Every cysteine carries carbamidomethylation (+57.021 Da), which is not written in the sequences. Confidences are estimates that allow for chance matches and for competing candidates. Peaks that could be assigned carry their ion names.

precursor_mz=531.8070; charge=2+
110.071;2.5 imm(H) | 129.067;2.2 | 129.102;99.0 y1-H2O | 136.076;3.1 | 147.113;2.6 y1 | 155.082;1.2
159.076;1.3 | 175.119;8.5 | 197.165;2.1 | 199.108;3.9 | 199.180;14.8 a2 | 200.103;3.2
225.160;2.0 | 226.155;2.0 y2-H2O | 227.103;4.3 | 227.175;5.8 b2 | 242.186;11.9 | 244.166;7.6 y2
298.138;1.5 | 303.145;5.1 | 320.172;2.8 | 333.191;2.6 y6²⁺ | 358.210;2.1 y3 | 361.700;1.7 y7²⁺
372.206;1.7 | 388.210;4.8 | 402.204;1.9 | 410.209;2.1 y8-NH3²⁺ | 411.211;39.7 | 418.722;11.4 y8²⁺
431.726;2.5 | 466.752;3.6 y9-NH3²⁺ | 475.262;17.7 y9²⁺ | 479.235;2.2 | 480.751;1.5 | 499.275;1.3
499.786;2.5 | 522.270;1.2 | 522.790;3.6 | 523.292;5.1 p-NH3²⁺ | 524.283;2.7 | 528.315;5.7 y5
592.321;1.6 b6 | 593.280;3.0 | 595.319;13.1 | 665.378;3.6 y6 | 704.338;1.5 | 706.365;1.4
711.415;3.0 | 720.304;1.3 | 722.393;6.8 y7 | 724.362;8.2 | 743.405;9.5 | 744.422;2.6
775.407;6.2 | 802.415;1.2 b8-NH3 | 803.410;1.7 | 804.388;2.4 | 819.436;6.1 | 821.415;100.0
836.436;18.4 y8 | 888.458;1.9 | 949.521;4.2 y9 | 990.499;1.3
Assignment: ILNGHGINPK (confidence 99%)
Modified residues: none
Calculated monoisotopic mass: 1061.5982 Da
Mass error: +1.2 ppm
Explained intensity: 44%
Backbone bonds with an ion: 9 of 9
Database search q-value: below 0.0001
Order not fixed by the main ion series: none

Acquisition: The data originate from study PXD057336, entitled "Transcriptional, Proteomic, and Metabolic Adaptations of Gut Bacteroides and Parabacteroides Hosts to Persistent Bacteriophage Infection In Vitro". Peptides were produced with trypsin as the protease. How were the spectra acquired? On Orbitrap Exploris 480, using HCD.